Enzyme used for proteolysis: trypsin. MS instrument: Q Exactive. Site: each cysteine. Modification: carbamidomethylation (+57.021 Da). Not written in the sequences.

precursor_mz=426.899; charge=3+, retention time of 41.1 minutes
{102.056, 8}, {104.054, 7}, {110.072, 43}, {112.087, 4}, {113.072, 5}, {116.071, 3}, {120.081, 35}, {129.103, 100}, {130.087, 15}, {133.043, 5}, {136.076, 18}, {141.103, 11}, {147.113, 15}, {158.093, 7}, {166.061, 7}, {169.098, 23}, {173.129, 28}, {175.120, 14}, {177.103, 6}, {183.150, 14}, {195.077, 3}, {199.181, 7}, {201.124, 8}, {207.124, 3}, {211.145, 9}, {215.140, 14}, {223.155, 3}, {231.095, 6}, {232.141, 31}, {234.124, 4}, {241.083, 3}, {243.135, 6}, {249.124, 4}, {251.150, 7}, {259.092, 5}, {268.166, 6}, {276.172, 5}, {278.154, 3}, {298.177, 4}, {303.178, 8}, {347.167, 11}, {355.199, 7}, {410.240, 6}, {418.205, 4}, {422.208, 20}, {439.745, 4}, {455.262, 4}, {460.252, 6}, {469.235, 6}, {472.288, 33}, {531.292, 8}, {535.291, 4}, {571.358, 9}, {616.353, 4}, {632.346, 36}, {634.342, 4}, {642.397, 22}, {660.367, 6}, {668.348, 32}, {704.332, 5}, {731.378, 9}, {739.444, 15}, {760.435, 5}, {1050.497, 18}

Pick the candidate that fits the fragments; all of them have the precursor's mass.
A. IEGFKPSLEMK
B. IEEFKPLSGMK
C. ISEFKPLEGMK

B (IEEFKPLSGMK). b and y ion matches: 3 for A, 7 for B and 3 for C.

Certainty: 99%
Marked peaks: y1 147.113, y2 278.154, y4 422.208, y5 535.291, y6 632.346, y7 760.435, b2 243.135, y1-H2O 129.103, y1-NH3 130.087, a2 215.140, int. PLS 298.177, int. PLSG 355.199, immonium E 102.056, immonium M 104.054, immonium F 120.081
Probably co-isolated: IPAVPSIR (2+), giving y1 175.120, b2 211.145, y4 472.288, y5 571.358, y6 642.397, y7 739.444